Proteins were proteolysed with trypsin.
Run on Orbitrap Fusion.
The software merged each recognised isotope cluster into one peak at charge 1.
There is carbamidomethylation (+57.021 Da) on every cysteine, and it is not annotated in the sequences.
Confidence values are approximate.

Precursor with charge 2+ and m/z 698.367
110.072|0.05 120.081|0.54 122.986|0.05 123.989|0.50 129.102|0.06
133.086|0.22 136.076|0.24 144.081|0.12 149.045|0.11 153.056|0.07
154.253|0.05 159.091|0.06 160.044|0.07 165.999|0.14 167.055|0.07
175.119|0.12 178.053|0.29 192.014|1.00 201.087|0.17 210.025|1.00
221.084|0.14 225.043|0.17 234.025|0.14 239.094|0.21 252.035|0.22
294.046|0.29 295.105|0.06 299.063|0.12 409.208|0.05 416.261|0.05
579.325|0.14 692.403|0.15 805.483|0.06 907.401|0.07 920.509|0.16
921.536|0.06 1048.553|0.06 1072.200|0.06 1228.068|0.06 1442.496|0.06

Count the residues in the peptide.
Residue count: 11.

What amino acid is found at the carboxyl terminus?
Arginine, i.e. R.

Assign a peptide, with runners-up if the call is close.
1) AEFQDLLYQIR - 99%

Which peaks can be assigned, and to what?
F immonium 120.081; Y immonium 136.076; y1 175.119; b2 201.087; y3 416.261; y4 579.325; y5 692.403; y6 805.483; y7 920.509